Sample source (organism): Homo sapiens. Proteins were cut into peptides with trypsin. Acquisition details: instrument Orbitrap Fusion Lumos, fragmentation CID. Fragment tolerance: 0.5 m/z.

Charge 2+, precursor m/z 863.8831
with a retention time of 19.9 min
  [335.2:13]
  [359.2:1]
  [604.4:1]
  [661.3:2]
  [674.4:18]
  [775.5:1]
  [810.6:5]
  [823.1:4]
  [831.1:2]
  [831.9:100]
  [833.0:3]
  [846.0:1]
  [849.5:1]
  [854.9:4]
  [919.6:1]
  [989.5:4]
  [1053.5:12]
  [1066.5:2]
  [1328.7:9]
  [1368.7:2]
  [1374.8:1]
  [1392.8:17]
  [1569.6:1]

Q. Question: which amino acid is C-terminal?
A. Arginine, i.e. R.

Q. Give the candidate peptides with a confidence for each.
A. (+229.16)-ESLDTGSM(+15.99)GPGDC(+57.02)R (confident)

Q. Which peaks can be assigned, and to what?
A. 335.2 -> y2; 359.2 -> b1; 604.4 -> y5; 661.3 -> y6; 674.4 -> b4; 775.5 -> b5; 854.9 -> precursor-H2O++; 919.6 -> b7; 1053.5 -> y10; 1066.5 -> b8; 1392.8 -> b12

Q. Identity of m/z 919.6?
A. The peak at m/z 919.6 is b7: the first 7 residues (ESLDTGS), charge 1+.

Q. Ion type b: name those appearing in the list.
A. b1, b4, b5, b7, b8 and b12.

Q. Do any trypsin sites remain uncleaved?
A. The peptide contains none.